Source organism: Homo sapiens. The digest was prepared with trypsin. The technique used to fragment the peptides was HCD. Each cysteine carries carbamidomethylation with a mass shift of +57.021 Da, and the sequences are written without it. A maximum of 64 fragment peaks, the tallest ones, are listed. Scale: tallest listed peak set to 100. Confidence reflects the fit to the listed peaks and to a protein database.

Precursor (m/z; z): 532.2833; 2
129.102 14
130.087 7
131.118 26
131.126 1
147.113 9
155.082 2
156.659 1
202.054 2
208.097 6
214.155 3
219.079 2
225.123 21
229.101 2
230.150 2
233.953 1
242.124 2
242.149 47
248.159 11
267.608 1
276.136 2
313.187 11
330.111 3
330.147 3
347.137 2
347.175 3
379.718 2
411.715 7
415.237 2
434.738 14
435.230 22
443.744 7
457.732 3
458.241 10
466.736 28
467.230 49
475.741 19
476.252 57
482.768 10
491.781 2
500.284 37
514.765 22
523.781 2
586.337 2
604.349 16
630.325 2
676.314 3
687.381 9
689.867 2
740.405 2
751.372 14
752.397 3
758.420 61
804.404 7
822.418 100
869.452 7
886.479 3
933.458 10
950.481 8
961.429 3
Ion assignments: y7 822.418, y7-CH4SO 758.420, y4 476.252, y8-NH3^2+ 467.230, b2 242.149, precursor-CH4SO^2+ 500.284, y8-H2O^2+ 466.736, b2-NH3 225.123, y8^2+ 475.741, y5 604.349, y1-H2O 129.102, y6 751.372, b3 313.187, y2 248.159, y4-H2O 458.241, y8-NH3 933.458, y6-CH4SO 687.381, y1 147.113, y8 950.481, y7^2+ 411.715, y7-H2O 804.404, y1-NH3 130.087, y8-CH4SO^2+ 443.744, internal-AM[+15.9949]K 347.175, a2 214.155, y8-CH4SO 886.479, internal-PMT 330.147, internal-QAM[+15.9949] 347.137, internal-PM 229.101, y2-H2O 230.150, y5-H2O 586.337, precursor-NH3^2+ 523.781, internal-M[+15.9949]K 276.136, internal-AM[+15.9949] 219.079
Ranked matches:
1) IQAM[+15.9949]KPMTK, 99%
Theoretical neutral mass: 1062.5566 Da
Error: -4.3 ppm
Order not fixed by the main ion series: P6-M7